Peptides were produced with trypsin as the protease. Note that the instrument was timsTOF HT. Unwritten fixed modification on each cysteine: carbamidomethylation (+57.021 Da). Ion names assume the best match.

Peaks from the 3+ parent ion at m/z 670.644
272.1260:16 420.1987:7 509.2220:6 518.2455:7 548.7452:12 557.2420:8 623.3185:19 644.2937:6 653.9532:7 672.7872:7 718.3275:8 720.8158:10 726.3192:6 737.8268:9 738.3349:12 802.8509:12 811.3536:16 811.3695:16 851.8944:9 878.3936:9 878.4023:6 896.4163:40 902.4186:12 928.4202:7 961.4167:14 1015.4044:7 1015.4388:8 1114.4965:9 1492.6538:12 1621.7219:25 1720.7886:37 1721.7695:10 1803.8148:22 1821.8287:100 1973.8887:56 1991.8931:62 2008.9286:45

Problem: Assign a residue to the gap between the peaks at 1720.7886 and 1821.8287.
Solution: That is a gap of 101.0401, so it matches threonine (T) (residue mass 101.0477).

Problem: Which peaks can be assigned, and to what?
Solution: 623.32 is y5, 738.33 is y6, 420.20 is y7++, 896.42 is y8, 718.33 is y13++, 1492.65 is y14, 1720.79 is y16, 1821.83 is y17, 518.25 is b5, 1015.44 is b10, 1114.50 is b11, 1621.72 is b16, 811.35 is b16++, 878.40 is y8-H2O, 737.83 is y14-H2O++, 802.85 is y15-NH3++, 851.89 is y16-H2O++, 1803.81 is y17-H2O, 902.42 is y17-H2O++, 272.13 is b3-H2O, 548.75 is b11-H2O++, 720.82 is b15-H2O++

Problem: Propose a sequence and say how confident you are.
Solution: STTVEGHTDSVGTDAYNQK
How sure: firm
Lower-ranked matches: none found

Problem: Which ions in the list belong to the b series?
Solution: b5, b10, b11 and b16.

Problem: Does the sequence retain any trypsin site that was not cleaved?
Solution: None were missed.